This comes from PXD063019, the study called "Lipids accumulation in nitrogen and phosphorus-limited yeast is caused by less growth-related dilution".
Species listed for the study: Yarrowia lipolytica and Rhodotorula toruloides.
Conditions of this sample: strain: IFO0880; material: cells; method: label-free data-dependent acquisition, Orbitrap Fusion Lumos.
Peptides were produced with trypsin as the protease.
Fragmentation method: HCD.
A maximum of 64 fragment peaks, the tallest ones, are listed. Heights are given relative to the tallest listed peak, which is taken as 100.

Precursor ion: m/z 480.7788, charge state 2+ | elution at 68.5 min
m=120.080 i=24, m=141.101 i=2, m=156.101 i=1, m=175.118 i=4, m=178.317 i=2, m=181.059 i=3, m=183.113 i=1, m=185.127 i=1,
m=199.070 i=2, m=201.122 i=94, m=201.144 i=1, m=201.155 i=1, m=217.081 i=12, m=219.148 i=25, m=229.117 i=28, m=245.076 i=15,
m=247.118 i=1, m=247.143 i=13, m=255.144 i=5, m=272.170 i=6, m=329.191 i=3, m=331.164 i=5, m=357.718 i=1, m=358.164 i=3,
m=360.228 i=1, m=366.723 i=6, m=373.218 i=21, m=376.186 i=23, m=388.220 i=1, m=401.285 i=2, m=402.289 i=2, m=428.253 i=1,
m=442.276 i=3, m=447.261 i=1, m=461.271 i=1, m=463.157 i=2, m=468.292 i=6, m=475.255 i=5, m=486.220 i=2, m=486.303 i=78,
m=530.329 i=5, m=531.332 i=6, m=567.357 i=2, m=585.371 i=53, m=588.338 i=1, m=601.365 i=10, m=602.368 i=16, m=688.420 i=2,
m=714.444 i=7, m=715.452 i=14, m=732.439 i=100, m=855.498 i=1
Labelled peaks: 175.12 y1 +R; 272.17 y2 +P; 373.22 y3 +T; 486.30 y4 +L; 585.37 y5 +V; 732.44 y6 +F; 366.72 y6^2; 229.12 b2 +DI; 376.19 b3 +F; 475.26 b4 +V; 588.34 b5 +L; 255.14 y2-17; 468.29 y4-18; 567.36 y5-18; 357.72 y6-18^2; 201.12 a2; 447.26 a4; 219.15 internal FV-28; 247.14 internal FV; 360.23 internal IFV; 120.08 imm. F
Shortlist:
1. DIFVLTPR - 0.99
Molecular formula: C45H73N11O12 | Mass error: -1.0 ppm | Share of listed intensity explained: 79% | Backbone bonds with an ion: 6 of 7 | Order taken from the database: D1-I2